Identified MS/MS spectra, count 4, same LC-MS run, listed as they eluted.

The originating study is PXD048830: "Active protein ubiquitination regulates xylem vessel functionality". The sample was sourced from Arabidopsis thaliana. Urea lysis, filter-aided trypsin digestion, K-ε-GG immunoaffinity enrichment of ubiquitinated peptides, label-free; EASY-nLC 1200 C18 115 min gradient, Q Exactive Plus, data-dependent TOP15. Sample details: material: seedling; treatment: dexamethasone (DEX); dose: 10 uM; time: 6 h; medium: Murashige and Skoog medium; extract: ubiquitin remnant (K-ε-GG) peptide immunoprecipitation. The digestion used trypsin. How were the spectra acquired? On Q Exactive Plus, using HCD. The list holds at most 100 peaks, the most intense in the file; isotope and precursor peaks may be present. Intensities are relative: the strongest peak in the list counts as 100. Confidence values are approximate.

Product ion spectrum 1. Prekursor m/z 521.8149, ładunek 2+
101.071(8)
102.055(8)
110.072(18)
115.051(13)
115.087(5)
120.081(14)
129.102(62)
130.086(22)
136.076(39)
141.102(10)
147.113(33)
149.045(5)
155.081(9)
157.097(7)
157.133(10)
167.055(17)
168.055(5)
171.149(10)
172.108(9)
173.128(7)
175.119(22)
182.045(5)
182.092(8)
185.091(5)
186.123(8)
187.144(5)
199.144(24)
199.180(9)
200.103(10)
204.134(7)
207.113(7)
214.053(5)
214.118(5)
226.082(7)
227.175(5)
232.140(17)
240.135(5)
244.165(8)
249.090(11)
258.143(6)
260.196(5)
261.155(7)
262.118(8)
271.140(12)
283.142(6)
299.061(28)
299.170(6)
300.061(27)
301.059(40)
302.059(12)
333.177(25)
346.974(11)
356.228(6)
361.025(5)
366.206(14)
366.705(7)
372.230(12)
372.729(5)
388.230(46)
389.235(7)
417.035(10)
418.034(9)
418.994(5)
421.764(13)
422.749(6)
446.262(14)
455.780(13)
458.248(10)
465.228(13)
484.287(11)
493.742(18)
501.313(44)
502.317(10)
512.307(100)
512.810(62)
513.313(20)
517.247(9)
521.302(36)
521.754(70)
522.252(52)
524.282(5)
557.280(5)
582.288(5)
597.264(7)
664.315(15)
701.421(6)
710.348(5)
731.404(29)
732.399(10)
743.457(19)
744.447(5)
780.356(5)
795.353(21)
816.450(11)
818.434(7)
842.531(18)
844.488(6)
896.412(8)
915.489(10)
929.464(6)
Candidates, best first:
* QAVK(+114.04)LGVGR picked at isotope +1 (99%)
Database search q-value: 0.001
Explained peaks:
101.071: a1
172.108: a2
175.119: y1
182.092: b2-H2O
200.103: b2
214.118: internal-GVG
232.140: y2
299.170: b3
372.230: y6++
372.729: y6++ isotope
388.230: y4
389.235: y4 isotope
421.764: y7++
484.287: y5-NH3
501.313: y5
502.317: y5 isotope
512.307: prec-H2O++
512.810: prec-H2O++ isotope
513.313: prec-H2O++ 2nd isotope
524.282: b4-NH3
743.457: y6

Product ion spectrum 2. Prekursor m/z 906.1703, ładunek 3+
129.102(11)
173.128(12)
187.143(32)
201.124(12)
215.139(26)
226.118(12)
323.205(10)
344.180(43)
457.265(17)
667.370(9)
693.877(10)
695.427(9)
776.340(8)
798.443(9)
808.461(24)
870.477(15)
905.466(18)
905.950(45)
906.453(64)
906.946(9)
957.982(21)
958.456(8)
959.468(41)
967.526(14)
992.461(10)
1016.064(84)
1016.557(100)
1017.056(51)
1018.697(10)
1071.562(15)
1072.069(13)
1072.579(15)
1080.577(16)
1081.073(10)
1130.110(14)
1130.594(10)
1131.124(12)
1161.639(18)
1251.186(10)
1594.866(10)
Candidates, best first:
* TIEIVEPPKPPQPQPQQPPQK(+114.04)PK picked at isotope +1 (85%)
* TIEIVEPPKPPQPQPQQPPQKPK(+114.04) picked at isotope +1 (5%)
These differ only in where the modification sits.
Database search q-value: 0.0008
Explained peaks (best match):
129.102: y1-H2O
187.143: a2
215.139: b2
226.118: internal-PQ
323.205: internal-PPK
344.180: b3
457.265: b4
667.370: b6-H2O
693.877: y11++
808.461: y6
967.526: y16++
1016.064: y17++
1016.557: y17++ isotope
1017.056: y17++ 2nd isotope
1071.562: y18-H2O++
1072.069: y18-H2O++ isotope
1072.579: y18-H2O++ 2nd isotope
1080.577: y18++
1081.073: y18++ isotope
1130.110: y19++
1161.639: y9
1251.186: y21++

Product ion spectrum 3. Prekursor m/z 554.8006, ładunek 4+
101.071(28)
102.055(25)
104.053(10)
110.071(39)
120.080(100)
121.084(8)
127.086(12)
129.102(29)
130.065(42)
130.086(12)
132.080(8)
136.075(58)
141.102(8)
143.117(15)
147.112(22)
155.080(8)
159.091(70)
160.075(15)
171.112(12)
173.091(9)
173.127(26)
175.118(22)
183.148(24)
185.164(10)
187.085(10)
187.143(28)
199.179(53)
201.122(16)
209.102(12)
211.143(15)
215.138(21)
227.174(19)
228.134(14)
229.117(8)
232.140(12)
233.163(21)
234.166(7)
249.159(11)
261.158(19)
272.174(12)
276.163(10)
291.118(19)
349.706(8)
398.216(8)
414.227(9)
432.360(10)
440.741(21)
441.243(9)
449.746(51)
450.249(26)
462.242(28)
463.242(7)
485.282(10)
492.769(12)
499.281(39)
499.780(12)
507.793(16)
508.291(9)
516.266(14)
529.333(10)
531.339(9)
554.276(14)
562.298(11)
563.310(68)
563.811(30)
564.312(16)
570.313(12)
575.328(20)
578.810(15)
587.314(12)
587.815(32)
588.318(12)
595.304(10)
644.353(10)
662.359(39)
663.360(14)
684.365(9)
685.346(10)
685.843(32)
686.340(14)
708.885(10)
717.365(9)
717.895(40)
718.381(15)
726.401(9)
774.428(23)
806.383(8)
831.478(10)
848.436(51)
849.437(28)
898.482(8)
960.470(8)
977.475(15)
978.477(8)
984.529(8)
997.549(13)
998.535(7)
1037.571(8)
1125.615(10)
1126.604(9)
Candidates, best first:
* AHAVHPITAVQIEWSLWTR picked at isotope +1 (99%)
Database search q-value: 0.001
Explained peaks:
101.071: imm. Q
102.055: imm. E
110.071: imm. H
159.091: imm. W
175.118: y1
209.102: b2
276.163: y2
414.227: b8++
440.741: b9-H2O++
441.243: b9-H2O++ isotope
449.746: b9++
450.249: b9++ isotope
462.242: y3
463.242: y3 isotope
499.281: b10++
499.780: b10++ isotope
516.266: b5
563.310: b11++
563.811: b11++ isotope
564.312: b11++ 2nd isotope
575.328: y4
595.304: b6-H2O
644.353: y5-H2O
662.359: y5
663.360: y5 isotope
684.365: b13++
726.401: b7
848.436: y6
849.437: y6 isotope
898.482: b9
977.475: y7
978.477: y7 isotope
997.549: b10
1125.615: b11

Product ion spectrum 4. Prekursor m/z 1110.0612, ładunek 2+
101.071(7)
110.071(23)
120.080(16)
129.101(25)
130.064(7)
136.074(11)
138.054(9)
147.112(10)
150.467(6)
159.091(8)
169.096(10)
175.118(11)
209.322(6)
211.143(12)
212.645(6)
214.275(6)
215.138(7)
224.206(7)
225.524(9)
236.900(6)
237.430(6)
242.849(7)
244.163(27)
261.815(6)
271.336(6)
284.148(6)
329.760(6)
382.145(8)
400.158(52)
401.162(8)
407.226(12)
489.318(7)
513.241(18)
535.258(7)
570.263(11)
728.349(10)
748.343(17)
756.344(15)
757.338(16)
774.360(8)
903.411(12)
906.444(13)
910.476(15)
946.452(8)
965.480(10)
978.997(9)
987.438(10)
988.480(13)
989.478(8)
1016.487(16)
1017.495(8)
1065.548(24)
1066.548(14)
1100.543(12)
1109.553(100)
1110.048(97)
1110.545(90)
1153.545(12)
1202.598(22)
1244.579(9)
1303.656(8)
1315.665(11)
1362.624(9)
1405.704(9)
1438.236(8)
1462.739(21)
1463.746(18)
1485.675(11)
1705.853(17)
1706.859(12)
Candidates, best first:
* DFHIGWFIHPLVYGEYPK picked at isotope +1 (99%)
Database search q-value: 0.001
Explained peaks:
110.071: imm. H
120.080: imm. F
129.101: y1-H2O
136.074: imm. Y
147.112: y1
159.091: imm. W
211.143: internal-PL
244.163: y2
382.145: b3-H2O
400.158: b3
401.162: b3 isotope
407.226: y3
513.241: b4
570.263: b5
728.349: a6
756.344: b6
903.411: b7
906.444: b15++
1016.487: b8
1017.495: b8 isotope
1065.548: y9
1066.548: y9 isotope
1100.543: prec-H2O++
1109.553: prec++
1110.048: prec++ isotope
1110.545: prec++ 2nd isotope
1153.545: b9
1202.598: y10
1462.739: b12
1463.746: b12 isotope
1705.853: y14
1706.859: y14 isotope